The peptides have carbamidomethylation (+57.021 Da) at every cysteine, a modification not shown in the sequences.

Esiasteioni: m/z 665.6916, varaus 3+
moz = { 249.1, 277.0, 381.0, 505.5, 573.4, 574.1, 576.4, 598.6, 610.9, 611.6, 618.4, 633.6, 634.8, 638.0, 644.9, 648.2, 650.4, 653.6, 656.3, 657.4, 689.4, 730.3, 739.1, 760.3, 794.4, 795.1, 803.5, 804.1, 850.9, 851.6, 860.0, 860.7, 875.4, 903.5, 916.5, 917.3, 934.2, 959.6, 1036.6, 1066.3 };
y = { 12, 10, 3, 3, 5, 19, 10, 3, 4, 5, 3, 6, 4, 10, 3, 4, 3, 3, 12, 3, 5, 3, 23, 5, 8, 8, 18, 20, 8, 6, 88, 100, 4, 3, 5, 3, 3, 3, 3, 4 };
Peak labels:
576.4  y5
689.4  y6 +L
760.3  y7 +A
875.4  y8 +D
574.1  y11 2+ +ASL
638.0  y12 2+ +K
739.1  y14 2+ +SD
803.5  y15 2+ +E
860.0  y16 2+ +I
277.0  b2 +YI
618.4  b11 2+
850.9  y16-H2O 2+
903.5  b8-NH3
249.1  a2
Leading candidate: YIIESDKASLDALAETKK
Probability correct: 99%
Modified residues: none
Formula: C88H147N21O31
Calculated monoisotopic mass: 1994.0572 Da
Share of listed intensity explained: 49%
Bonds covered: 9 of 17
Neutral mass: 1994.053 Da
Order taken from the database: Y1-I2, S5-D6, A8-L10, A14-K18

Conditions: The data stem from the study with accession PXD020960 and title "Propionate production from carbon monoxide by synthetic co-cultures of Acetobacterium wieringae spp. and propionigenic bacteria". The study's record names Acetobacterium wieringae and Anaerotignum neopropionicum DSM 3847. Sample conditions: strain: Acetobacterium wieringae strain JM + Anaerotignum neopropionicum DSM 3847; material: cell pellet; treatment: carbon monoxide with 20 mM acetate; medium: basal medium with 1 mM formate, 0.1 g/L yeast extract, 20 mM acetate, CO/N2/CO2 (50:30:20) headspace; time: day 4; extract: SDS lysate, in-gel trypsin digest; fraction: gel slice 2. Proteins were digested with trypsin. Instrument: LTQ Orbitrap, CID. Fragment masses are of low resolution, good to about 0.5 m/z.